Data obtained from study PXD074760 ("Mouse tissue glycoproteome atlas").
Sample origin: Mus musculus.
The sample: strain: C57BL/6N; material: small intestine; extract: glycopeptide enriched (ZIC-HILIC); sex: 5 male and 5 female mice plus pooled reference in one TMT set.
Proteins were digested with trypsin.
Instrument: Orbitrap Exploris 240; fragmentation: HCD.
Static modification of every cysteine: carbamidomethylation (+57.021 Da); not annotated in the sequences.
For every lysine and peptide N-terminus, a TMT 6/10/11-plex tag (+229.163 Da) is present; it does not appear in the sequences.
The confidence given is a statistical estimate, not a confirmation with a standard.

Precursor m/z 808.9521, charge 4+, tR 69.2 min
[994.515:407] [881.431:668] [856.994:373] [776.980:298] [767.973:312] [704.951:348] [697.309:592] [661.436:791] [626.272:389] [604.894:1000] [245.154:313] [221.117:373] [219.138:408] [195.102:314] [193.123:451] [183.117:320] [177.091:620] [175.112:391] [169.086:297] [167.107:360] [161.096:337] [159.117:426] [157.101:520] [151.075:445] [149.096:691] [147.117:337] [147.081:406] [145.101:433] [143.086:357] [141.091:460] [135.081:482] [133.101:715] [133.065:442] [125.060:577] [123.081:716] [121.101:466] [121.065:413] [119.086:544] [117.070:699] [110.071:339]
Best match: SPKPVVAAISGSCLGGGLELAIACQYR - probable, 90%
PTMs: only the fixed ones
Mass error: +8.6 ppm
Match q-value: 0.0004
Source protein: Trifunctional enzyme subunit alpha, mitochondrial (Hadha, Q8BMS1)
Species: Mus musculus
Measured neutral mass: 3231.779 Da
Order not shown by the fragments: S1-A8, G11-S12, L14-E19, A21-I22, C24-R27
Assignments: y4 = 626.272 | y5 +A = 697.309 | y7 +AI = 881.431 | y8 +L = 994.515 | b8++ = 604.894 | b9++ +I = 661.436 | b10++ +S = 704.951 | b12++ +GS = 776.980 | b13++ +C = 856.994 | b12-H2O++ = 767.973